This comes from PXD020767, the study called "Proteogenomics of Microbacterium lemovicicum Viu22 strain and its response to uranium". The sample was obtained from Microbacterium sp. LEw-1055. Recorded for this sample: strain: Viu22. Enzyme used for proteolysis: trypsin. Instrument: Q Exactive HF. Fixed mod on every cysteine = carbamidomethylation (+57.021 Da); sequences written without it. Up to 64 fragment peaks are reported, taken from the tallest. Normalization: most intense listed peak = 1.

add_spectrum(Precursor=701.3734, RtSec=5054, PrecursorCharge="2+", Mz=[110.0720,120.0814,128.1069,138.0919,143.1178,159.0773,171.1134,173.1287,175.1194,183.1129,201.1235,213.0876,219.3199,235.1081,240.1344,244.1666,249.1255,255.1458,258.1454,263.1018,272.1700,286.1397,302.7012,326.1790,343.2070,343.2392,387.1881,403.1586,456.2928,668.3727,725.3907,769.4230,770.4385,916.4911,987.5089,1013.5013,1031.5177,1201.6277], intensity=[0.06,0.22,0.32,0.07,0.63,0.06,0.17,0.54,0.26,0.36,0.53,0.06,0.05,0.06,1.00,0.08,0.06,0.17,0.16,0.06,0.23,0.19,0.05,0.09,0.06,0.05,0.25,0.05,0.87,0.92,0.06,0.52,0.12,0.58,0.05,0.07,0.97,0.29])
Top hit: VTGIDFTPDIAPR [99%]
PTMs: none; Mass error: +1.6 ppm; Neutral mass: 1400.732 Da; Order not shown by the fragments: V1-T2, P8-D9
Matched peaks: 120.0814 is Imm-F, 143.1178 is int(GI-CO), 159.0773 is int(TG), 171.1134 is int(GI), 173.1287 is a2, 175.1194 is y1, 183.1129 is b2-H2O, 201.1235 is b2, 213.0876 is int(PD), 235.1081 is int(DF-CO), 240.1344 is b3-H2O, 249.1255 is int(FT), 255.1458 is y2-NH3, 258.1454 is b3, 263.1018 is int(DF), 272.1700 is y2, 286.1397 is int(GID), 326.1790 is y3-NH3, 343.2070 is y3, 387.1881 is int(TGID), 456.2928 is y4, 668.3727 is y6, 769.4230 is y7, 916.4911 is y8, 1013.5013 is y9-H2O, 1031.5177 is y9, 1201.6277 is y11